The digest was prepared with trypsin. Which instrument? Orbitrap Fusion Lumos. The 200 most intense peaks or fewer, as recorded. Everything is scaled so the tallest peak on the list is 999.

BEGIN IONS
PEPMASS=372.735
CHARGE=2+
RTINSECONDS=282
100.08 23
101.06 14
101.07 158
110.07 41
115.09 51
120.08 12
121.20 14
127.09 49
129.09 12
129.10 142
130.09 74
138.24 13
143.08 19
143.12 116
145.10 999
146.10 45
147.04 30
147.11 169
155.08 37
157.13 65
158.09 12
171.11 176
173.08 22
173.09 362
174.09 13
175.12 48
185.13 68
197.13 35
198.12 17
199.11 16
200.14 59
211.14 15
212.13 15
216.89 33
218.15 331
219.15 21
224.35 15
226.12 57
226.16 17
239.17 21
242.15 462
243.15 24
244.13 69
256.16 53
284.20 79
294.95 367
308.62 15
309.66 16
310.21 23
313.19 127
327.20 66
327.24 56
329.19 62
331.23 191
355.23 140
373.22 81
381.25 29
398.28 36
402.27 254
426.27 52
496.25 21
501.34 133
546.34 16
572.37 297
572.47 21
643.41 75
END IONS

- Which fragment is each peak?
  147.11 y1, 218.15 y2, 331.23 y3, 402.27 y4, 501.34 y5, 572.37 y6, 643.41 y7, 173.09 b2, 244.13 b3, 129.10 y1-H2O, 130.09 y1-NH3, 200.14 y2-H2O, 155.08 b2-H2O, 226.12 b3-H2O, 145.10 a2, 115.09 int(AA-CO), 143.08 int(AA), 143.12 int(AV-CO), 157.13 int(AL-CO), 171.11 int(AV), 185.13 int(AL), 242.15 int(AAV), 256.16 int(ALA), 284.20 int(VAL), 313.19 int(AAVA), 355.23 int(AVAL), 146.10 a2 isotope, 174.09 b2 isotope, 219.15 y2 isotope, 243.15 int(AAV) isotope

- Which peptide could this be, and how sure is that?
  TAAVALAK - very high, 99%